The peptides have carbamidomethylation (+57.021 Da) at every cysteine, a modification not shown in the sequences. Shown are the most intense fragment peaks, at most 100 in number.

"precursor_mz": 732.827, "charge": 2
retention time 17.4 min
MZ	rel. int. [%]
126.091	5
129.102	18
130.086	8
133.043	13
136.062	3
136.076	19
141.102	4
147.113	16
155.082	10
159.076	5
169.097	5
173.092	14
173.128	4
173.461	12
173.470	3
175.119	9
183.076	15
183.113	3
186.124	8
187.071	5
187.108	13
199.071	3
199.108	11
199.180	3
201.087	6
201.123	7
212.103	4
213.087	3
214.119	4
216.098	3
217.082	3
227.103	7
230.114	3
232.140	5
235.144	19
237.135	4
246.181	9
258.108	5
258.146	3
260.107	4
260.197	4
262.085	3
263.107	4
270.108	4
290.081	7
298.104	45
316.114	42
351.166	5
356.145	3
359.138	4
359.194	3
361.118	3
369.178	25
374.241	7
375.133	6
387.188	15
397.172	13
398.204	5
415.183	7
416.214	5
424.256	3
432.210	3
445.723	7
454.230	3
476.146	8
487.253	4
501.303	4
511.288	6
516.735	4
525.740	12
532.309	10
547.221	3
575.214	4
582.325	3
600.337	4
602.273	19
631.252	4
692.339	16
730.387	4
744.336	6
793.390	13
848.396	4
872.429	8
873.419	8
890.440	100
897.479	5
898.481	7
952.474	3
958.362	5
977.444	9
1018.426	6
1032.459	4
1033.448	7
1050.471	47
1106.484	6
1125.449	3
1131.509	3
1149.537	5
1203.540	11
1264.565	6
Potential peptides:
* EADVCPTCGTNLK (prob. 99%)
Modifications: only the fixed ones; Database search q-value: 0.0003; Measured neutral mass: 1463.639 Da
Matched peaks:
mz,ion
129.102,y1-18
130.086,y1-17
133.043,Imm-C(cam)
147.113,y1
159.076,int(GT)
173.092,a2
183.076,b2-18
187.071,int(AD)
199.108,int(PT)
201.087,b2
216.098,int(TN)
260.107,int(VC)
260.197,y2
262.085,int(TC)
298.104,b3-18
316.114,b3
359.138,int(CPT)
374.241,y3
375.133,int(DVC)
387.188,a4
397.172,b4-18
415.183,b4
445.723,y8^2+
516.735,y9-18^2+
525.740,y9^2+
532.309,y5
547.221,a5
575.214,b5
631.252,int(PTCGTN)
692.339,y6
793.390,y7
872.429,y8-18
873.419,y8-17
890.440,y8
1032.459,y9-18
1033.448,y9-17
1050.471,y9
1149.537,y10
1264.565,y11

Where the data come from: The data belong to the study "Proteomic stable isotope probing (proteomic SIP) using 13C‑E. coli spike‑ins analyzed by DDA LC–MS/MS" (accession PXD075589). Recorded for this sample: organism: mouse gut microbiome with Escherichia coli spike-in; material: feces peptides spiked with E. coli peptides; treatment: 13C-labeled E. coli peptide spike-in; dose: 2 atom% 13C. The proteins had been digested by trypsin. The peptide ions were fragmented by HCD; the mass spectrometer was Orbitrap Fusion.